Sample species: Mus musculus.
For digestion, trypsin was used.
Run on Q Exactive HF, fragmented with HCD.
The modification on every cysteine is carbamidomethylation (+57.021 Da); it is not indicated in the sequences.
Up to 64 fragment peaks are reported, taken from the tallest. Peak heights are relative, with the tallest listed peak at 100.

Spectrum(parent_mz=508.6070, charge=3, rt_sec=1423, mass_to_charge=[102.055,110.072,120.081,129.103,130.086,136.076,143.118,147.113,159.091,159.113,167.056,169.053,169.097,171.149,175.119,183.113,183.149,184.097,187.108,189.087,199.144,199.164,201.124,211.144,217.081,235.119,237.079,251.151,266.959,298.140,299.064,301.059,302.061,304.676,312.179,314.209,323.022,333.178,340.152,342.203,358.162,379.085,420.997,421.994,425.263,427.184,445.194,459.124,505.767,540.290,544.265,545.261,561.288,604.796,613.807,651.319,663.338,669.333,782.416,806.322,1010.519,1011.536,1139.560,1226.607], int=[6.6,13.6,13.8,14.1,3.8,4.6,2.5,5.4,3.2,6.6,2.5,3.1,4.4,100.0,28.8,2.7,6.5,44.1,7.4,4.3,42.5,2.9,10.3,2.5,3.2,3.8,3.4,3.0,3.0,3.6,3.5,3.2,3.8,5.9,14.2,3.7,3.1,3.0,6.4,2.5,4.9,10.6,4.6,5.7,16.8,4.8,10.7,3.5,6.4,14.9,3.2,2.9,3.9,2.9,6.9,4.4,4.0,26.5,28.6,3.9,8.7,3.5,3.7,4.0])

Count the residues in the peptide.
It has 12 residues.

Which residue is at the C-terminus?
That is arginine (R).

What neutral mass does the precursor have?
The calculation (m/z − 1.00728) × 3 returns 1522.799 Da.

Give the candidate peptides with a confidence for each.
VVVSEK[Succinyl]LEDLHR (secure)

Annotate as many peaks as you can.
171.149	a2
199.144	b2
175.119	y1
782.416	y6
669.333	y5
425.263	y3
540.290	y4
312.179	y2
110.072	imm H
445.194	int SEK[Succinyl]
1010.519	y7
187.108	int VS
613.807	y9 2+
102.055	imm E
159.113	int VS-CO
340.152	int EK[Succinyl]-H2O
505.767	y7 2+
358.162	int EK[Succinyl]
427.184	int SEK[Succinyl]-H2O
651.319	y5-H2O
169.097	int VS-H2O
189.087	int SE-CO
663.338	y10 2+
1226.607	y9
561.288	y8-H2O 2+
314.209	int K[Succinyl]L-CO
1139.560	y8
544.265	int VSEK[Succinyl]
217.081	int SE
251.151	int LH
604.796	y9-H2O 2+
342.203	int K[Succinyl]L